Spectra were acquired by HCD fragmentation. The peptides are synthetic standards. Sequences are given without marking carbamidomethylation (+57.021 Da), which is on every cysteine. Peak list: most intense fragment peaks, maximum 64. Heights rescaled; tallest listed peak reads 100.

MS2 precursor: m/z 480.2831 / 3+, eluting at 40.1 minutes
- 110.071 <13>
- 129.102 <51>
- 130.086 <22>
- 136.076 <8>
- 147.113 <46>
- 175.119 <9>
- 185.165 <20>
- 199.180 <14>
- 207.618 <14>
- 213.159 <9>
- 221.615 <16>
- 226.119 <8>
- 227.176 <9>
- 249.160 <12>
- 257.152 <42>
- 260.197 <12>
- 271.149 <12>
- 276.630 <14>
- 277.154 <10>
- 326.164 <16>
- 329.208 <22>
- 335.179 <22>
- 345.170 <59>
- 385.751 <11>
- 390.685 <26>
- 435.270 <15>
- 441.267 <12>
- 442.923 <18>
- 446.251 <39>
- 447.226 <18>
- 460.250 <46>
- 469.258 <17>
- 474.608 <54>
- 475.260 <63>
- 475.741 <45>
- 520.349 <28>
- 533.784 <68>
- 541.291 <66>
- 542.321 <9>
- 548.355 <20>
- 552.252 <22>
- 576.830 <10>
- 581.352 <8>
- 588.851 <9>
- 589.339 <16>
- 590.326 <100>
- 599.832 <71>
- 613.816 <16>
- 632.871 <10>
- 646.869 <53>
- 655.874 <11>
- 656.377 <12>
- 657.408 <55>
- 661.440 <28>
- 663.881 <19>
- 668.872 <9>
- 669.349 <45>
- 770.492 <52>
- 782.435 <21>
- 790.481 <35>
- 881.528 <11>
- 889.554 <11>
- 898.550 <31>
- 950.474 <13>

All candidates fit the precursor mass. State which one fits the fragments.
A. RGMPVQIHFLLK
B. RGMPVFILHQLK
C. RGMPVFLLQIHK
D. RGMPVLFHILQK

Final answer: A, RGMPVQIHFLLK. Count the b and y ions that match: 19 for A, 9 for B, 7 for C and 7 for D.

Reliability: 99%
Peak annotations: 110.071 is imm H, 129.102 is y1-H2O, 130.086 is y1-NH3, 147.113 is y1, 199.180 is int(LL-CO), 221.615 is b4^2, 227.176 is int(LL), 260.197 is y2, 271.149 is b5^2, 329.208 is y5^2, 335.179 is b6^2, 345.170 is b3, 385.751 is y6^2, 441.267 is y7-NH3^2, 460.250 is b8^2, 474.608 is p-NH3^3, 520.349 is y4, 533.784 is b9^2, 541.291 is b5, 590.326 is b10^2, 646.869 is b11^2, 657.408 is y5, 669.349 is b6, 770.492 is y6, 782.435 is b7, 881.528 is y7-NH3, 898.550 is y7